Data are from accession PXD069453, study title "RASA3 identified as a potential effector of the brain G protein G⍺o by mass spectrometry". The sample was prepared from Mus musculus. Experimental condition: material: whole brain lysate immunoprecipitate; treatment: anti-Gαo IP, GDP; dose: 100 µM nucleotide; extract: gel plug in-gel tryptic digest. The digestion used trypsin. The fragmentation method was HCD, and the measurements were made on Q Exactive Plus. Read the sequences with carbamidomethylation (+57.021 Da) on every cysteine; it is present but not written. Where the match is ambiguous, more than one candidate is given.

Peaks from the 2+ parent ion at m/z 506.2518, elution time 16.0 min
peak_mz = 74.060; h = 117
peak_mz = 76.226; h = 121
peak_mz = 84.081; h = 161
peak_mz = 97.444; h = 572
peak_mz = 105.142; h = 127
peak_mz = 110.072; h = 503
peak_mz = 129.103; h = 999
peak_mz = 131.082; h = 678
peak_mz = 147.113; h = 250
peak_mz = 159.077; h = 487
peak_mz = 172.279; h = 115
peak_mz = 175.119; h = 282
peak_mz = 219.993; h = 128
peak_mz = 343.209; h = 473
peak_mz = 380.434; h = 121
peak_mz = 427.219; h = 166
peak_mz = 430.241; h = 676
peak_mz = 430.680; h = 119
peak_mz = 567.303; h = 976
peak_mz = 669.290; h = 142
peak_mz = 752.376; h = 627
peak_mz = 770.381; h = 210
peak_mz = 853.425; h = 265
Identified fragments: 175.119 [y1 +R], 343.209 [y3 +PA], 430.241 [y4 +S], 567.303 [y5 +H], 752.376 [y7 +GQ], 853.425 [y8 +T], 427.219 [y8²⁺], 159.077 [b2 +SA], 669.290 [b7], 131.082 [a2], 74.060 [imm. T], 110.072 [imm. H]
Proposed peptide: SATGQHSPAR
Probability correct: 99%
Mods: none
Molecular formula: C40H66N16O15
Mass error: -0.3 ppm
Cleavages seen: 6 of 9
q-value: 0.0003
Protein's organism: Mus musculus